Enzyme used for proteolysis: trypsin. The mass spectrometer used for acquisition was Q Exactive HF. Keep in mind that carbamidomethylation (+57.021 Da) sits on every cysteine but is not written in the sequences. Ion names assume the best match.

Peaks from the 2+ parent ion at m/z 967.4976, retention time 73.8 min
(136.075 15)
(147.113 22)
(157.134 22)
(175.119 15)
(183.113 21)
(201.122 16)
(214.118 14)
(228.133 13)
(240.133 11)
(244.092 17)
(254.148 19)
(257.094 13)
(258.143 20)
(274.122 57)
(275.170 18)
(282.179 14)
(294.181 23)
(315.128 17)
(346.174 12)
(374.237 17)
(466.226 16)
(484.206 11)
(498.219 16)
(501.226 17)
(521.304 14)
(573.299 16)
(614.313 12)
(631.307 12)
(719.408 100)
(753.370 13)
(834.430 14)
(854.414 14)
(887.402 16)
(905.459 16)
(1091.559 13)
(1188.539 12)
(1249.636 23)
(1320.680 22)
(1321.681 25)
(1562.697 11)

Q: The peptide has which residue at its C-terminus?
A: Lysine (K).

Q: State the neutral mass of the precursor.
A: The value is 1932.981 Da, the product of (m/z − 1.00728) and 2.

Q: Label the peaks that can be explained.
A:
y1 +K 147.113
y2 +Q 275.170
y3 +V 374.237
y4 +F 521.304
y6 +PT 719.408
y7 +D 834.430
y8 +A 905.459
y10 +SV 1091.559
y12 +GT 1249.636
y13 +A 1320.680
b2 +LS 201.122
b6 614.313
y2-NH3 258.143
b2-H2O 183.113
b3-H2O 254.148
b5-NH3 498.219
int NV 214.118
int VQ 228.133
int EN 244.092
int AEN 315.128
int PTF 346.174
int PTFVQ 573.299
y13 iso1 1321.681

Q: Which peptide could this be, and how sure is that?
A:
- LSAENVAGTSVADPTFVQK, probability 99%